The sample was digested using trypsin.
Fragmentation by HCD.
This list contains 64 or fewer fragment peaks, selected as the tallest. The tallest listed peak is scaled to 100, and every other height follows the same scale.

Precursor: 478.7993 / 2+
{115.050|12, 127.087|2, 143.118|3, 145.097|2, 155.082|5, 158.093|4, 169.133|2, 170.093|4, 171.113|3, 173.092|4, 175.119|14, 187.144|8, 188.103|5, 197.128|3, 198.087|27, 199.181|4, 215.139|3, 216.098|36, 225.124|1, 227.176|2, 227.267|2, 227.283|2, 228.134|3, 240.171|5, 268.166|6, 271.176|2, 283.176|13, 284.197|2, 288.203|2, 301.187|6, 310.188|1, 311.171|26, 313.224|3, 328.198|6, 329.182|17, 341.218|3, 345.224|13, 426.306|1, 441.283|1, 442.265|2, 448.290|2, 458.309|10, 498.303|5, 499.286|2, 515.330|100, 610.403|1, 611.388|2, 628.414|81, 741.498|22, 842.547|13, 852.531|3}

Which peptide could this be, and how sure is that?
1) QSLLQLVR (fairly confident)

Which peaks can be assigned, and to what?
{"y1-NH3": 158.093, "y1": 175.119, "a2": 188.103, "b2-H2O": 198.087, "LL-CO internal": 199.181, "b2": 216.098, "LL internal": 227.176, "a3": 301.187, "b3-H2O": 311.171, "b3": 329.182, "QLV internal": 341.218, "b4": 442.265, "y4-NH3": 498.303, "y4": 515.330, "y5-NH3": 611.388, "y5": 628.414, "y6": 741.498}

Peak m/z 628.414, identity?
The identity of the m/z 628.414 peak is y5: the last 5 residues (LQLVR), charge 1+.

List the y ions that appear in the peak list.
y1, y4, y5 and y6.

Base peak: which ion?
The annotation at m/z 515.330 is y4, which stands for the last 4 residues (QLVR), charge 1+.